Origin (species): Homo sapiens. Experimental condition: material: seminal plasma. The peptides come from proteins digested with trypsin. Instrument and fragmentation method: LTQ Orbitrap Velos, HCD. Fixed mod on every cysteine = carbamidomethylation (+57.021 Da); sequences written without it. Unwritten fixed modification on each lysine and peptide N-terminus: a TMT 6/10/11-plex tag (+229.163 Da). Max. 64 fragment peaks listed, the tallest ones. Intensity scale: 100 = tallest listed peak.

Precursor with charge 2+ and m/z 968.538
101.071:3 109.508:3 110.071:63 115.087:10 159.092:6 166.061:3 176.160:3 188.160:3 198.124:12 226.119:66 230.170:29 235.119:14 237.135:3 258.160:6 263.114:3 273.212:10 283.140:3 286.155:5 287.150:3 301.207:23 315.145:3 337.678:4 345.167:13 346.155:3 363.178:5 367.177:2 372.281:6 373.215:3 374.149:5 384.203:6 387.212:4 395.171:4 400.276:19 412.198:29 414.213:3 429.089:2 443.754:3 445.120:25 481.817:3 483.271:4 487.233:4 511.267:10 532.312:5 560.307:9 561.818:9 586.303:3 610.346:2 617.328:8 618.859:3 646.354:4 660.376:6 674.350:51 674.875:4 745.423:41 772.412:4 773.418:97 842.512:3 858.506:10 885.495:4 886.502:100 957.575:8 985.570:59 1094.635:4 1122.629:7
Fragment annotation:
- 660.38: y12^2+
- 301.21: b1 +A
- 400.28: b2 +V
- 560.31: b3 +C
- 617.33: b4 +G
- 674.35: b5 +G
- 773.42: b6 +V
- 886.50: b7 +L
- 985.57: b8 +V
- 1122.63: b9 +H
- 561.82: b9^2+
- 610.35: b10^2+ +P
- 273.21: a1
- 372.28: a2
- 532.31: a3
- 646.35: a5
- 745.42: a6
- 858.51: a7
- 957.58: a8
- 1094.64: a9
- 198.12: int(PQ-28)
- 226.12: int(PQ)
- 235.12: int(HP)
- 237.14: int(VH)
- 258.16: int(WV-28)
- 286.16: int(WV)
- 287.15: int(QW-28)
- 315.15: int(QW)
- 363.18: int(HPQ)
- 374.15: int(VCGG)
- 412.20: int(PQW)
- 414.21: int(QWV)
- 511.27: int(PQWV)
- 101.07: imm(Q)
- 110.07: imm(H)
- 159.09: imm(W)
- 230.17: whole tag
ID: AVCGGVLVHPQWVLTA (99%)
Modified residues: only the fixed ones
Formula: C86[13C]4H143N22[15N]O22S
Matched intensity: 85%
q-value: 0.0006
Protein's organism: Homo sapiens
Observed mass: 1935.061 Da
Specificity: one end was not made by the enzyme
Stretches of unproven order: Q11-A16